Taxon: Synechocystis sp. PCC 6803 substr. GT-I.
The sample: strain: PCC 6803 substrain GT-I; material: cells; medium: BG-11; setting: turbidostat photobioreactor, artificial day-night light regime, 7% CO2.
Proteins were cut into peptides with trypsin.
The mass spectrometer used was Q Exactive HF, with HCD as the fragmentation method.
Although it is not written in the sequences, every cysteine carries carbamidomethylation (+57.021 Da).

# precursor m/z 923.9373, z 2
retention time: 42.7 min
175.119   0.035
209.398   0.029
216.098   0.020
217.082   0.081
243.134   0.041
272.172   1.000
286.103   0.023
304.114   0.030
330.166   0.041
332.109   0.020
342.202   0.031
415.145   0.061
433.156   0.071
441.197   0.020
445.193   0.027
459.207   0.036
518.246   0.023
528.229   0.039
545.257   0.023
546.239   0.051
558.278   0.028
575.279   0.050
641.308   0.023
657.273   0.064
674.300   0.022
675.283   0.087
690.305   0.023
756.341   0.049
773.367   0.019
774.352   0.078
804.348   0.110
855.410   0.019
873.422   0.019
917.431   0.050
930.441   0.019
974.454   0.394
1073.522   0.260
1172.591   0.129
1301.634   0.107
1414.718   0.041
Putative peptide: TDSQ[Deamidated]LEVVGINDTSDPR (99%)
Mass error: +0.4 ppm
Explained intensity: 94%
Bonds covered: 13 of 16
Taxon: Synechocystis sp.
Measured neutral mass: 1845.860 Da
Ions assigned:
175.119   0.035 (y1)
209.398   0.029 (unknown)
216.098   0.020 (unknown)
217.082   0.081 (b2)
243.134   0.041 (internal Q[Deamidated]L)
272.172   1.000 (y2)
286.103   0.023 (b3-H2O)
304.114   0.030 (b3)
330.166   0.041 (internal SQ[Deamidated]L)
332.109   0.020 (internal DSQ[Deamidated])
342.202   0.031 (internal LEV)
415.145   0.061 (b4-H2O)
433.156   0.071 (b4)
441.197   0.020 (unknown)
445.193   0.027 (internal DSQ[Deamidated]L)
459.207   0.036 (internal SQ[Deamidated]LE)
518.246   0.023 (a5)
528.229   0.039 (b5-H2O)
545.257   0.023 (unknown)
546.239   0.051 (b5)
558.278   0.028 (unknown)
575.279   0.050 (y5)
641.308   0.023 (unknown)
657.273   0.064 (b6-H2O)
674.300   0.022 (unknown)
675.283   0.087 (b6)
690.305   0.023 (y6)
756.341   0.049 (b7-H2O)
773.367   0.019 (unknown)
774.352   0.078 (b7)
804.348   0.110 (y7)
855.410   0.019 (b8-H2O)
873.422   0.019 (b8)
917.431   0.050 (y8)
930.441   0.019 (b9)
974.454   0.394 (y9)
1073.522   0.260 (y10)
1172.591   0.129 (y11)
1301.634   0.107 (y12)
1414.718   0.041 (y13)